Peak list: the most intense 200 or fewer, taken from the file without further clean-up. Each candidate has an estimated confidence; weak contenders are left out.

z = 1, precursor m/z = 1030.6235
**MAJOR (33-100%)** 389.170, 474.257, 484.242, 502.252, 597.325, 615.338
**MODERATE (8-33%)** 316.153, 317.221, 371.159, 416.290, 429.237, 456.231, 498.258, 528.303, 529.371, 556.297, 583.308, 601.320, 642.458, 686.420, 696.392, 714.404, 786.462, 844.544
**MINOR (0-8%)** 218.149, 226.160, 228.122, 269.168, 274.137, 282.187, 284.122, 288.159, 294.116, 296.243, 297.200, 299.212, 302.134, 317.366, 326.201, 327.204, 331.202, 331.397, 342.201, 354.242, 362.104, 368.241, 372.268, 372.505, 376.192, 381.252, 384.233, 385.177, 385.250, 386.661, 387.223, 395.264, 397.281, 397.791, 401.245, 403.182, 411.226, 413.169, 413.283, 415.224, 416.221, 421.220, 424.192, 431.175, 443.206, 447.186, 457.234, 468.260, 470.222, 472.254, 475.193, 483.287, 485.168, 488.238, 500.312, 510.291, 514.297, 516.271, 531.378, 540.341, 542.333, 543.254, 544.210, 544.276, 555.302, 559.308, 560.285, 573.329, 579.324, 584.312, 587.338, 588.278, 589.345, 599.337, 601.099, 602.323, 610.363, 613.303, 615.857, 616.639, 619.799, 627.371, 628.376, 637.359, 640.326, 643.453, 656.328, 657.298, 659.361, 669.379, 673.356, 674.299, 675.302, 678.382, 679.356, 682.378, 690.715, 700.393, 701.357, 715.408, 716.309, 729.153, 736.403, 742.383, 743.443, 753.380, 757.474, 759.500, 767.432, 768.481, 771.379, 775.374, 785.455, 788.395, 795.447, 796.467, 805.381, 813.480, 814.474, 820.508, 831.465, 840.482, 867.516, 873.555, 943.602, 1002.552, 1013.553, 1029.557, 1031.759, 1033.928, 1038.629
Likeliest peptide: SVSDIIVVAK [confident]
Modifications: none; Chemical formula: C46H83N11O15; Theoretical neutral mass: 1029.6070 Da; Error: +8.9 ppm; Explained intensity: 59%; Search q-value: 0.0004; From protein: Transmembrane protein 98 (TMEM98, Q9Y2Y6); Observed mass: 1029.616 Da
Peak labels: y2+ 218.149, b3+ 274.137, internal-VSD-H2O 284.122, y3-H2O+ 299.212, internal-VSD 302.134, internal-SDI 316.153, y3+ 317.221, internal-DII 342.201, b4+ 389.170, internal-VSDI 415.224, internal-VSDI iso1 416.221, y4+ 416.290, internal-SDII 429.237, a5+ 474.257, b5-H2O+ 484.242, b5+ 502.252, y5+ 529.371, a6+ 587.338, b6-H2O+ 597.325, b6+ 615.338, y6+ 642.458, y6+ iso1 643.453, a7+ 686.420, b7-H2O+ 696.392, b7+ 714.404, b7+ iso1 715.408, y7+ 757.474, b8-H2O+ 795.447, b8+ 813.480, b8+ iso1 814.474, y9+ 943.602
Likely also present: ILMDDLSPK [z=1] - y3+ 331.202, y5+ 559.308, b5+ 588.278, b6+ 701.357, b7+ 788.395, y7+ 805.381

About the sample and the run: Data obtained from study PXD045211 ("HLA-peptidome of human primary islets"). This one is from Homo sapiens. Sample conditions: material: pancreatic islets; clinical group: non-diabetic donor; treatment: none (untreated); extract: HLA class I-bound peptides (W6/32 immunoprecipitation). Digestion protocol: none (no protease). Instrument: timsTOF SCP.